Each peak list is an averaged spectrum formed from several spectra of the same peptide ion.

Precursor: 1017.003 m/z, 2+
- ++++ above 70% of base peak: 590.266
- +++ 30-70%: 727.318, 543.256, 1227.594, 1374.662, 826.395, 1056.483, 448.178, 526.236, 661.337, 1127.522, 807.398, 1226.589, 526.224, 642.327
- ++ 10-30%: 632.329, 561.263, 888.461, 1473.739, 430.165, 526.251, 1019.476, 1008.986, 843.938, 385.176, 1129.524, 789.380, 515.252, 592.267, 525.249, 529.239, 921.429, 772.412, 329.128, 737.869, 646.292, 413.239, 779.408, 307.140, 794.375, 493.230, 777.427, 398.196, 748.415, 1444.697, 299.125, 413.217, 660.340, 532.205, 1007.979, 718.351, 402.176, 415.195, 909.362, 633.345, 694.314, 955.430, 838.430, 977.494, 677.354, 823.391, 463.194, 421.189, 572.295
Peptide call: SAGMTIVFVATEVHPWC[Carbamidomethyl]K (0.99)
PTMs: carbamidomethylation on C17
Formula: C92H141N23O25S2
Stretches of unproven order: S1-M4, C17-K18
What each peak is:
307.140	y2
493.230	y3
590.266	y4
727.318	y5
826.395	y6
955.430	y7
1056.483	y8
1127.522	y9
1226.589	y10
843.938	y14++
448.178	b5
561.263	b6
660.340	b7
807.398	b8
977.494	b10
329.128	b4-H2O
430.165	b5-H2O
543.256	b6-H2O
642.327	b7-H2O
789.380	b8-H2O
888.461	b9-H2O
632.329	a7
779.408	a8
1007.979	precursor-H2O++
421.189	HPW internal

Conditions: Taxon: Zea mays. Dissociation method: CID.